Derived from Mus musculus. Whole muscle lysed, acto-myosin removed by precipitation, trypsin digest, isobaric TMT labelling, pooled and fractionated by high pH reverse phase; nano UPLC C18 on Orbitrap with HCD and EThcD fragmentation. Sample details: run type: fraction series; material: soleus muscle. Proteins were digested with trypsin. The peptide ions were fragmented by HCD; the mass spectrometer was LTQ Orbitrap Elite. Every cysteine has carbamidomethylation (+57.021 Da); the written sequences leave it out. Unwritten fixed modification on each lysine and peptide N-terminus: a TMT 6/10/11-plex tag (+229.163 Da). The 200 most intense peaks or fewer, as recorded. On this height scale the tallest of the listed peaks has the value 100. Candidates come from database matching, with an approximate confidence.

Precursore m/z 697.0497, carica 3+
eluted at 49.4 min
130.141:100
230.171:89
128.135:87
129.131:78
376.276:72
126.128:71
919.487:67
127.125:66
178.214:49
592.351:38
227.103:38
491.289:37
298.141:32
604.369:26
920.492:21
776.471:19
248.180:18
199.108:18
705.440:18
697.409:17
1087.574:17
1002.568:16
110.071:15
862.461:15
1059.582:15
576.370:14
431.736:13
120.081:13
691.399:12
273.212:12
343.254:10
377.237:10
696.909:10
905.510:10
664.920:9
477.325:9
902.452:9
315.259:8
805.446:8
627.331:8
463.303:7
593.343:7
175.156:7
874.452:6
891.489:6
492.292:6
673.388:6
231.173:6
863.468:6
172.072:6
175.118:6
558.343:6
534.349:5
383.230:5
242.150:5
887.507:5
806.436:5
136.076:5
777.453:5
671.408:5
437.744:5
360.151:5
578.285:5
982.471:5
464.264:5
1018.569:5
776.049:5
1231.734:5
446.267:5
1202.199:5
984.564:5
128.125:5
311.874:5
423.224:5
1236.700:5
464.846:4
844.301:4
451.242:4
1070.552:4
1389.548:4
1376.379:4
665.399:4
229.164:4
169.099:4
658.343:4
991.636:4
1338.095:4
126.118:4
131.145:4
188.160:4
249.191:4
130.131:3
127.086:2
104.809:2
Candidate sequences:
* FNISNGGPAPEAITDK: 0.99
Modifications: only the fixed ones; Chemical formula: C87[13C]8H151N21[15N]2O29; Calculated monoisotopic mass: 2088.1257 Da; Precursor error: +0.7 ppm; Explained intensity: 74%; Cleavages seen: 13 of 15; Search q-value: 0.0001; Organism: Mus musculus; Neutral mass: 2088.127 Da
Annotation: imm F 120.081; reporter 126.118; reporter 126.128; reporter 127.125; reporter 128.125; reporter 128.135; reporter 129.131; reporter 130.131; reporter 130.141; reporter 131.145; internal-PA 169.099; internal-NG 172.072; internal-PE-CO 199.108; internal-PE 227.103; tag ion 230.171; tag ion iso1 231.173; internal-APE 298.141; y1 376.276; b1 377.237; b2 491.289; b2 iso1 492.292; a3 576.370; y3 592.351; b3 604.369; b4-H2O 673.388; b4 691.399; y4 705.440; y5 776.471; b5 805.446; b6 862.461; b6 iso1 863.468; y6-H2O 887.507; a7 891.489; b7-NH3 902.452; y6 905.510; b7 919.487; b7 iso1 920.492; y7-H2O 984.564; y7 1002.568; a9 1059.582; b9-NH3 1070.552; b9 1087.574